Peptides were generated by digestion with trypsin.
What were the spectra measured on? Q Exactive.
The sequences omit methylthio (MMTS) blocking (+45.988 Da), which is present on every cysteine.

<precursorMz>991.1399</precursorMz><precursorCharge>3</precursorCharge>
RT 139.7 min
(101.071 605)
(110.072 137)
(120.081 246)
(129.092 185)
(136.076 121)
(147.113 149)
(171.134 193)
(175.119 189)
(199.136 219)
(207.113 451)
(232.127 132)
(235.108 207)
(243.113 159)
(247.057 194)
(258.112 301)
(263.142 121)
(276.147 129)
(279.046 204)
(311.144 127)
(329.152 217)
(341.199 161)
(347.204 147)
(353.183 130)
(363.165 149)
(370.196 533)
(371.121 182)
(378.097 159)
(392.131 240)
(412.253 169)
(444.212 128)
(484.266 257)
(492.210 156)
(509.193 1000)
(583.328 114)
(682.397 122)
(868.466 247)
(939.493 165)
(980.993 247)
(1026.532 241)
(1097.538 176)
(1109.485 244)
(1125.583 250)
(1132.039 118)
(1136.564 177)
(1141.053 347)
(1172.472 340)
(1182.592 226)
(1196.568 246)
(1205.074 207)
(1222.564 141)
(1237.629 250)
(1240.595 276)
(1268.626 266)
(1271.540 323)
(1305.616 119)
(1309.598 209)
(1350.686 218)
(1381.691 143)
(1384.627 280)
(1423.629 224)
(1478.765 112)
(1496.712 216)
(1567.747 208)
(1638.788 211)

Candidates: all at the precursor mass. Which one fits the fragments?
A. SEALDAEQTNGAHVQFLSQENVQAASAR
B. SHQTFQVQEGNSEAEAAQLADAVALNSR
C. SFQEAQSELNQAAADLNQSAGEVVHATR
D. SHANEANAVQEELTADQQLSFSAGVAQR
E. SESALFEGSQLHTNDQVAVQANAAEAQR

Option C.

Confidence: 0.99
Assigned peaks: 175.119 y1 +R, 347.204 y3 +AT, 484.266 y4 +H, 583.328 y5 +V, 682.397 y6 +V, 868.466 y8 +GE, 939.493 y9 +A, 1026.532 y10 +S, 1268.626 y12 +NQ, 1381.691 y13 +L, 1638.788 y16 +AAD, 1097.538 y21²⁺, 1141.053 y22²⁺ +S, 1205.074 y23²⁺ +Q, 1240.595 y24²⁺ +A, 235.108 b2 +SF, 363.165 b3 +Q, 492.210 b4 +E, 1136.564 y11-H2O, 1132.039 y22-H2O²⁺, 1196.568 y23-NH3²⁺, 207.113 a2, 101.071 immonium Q, 110.072 immonium H, 120.081 immonium F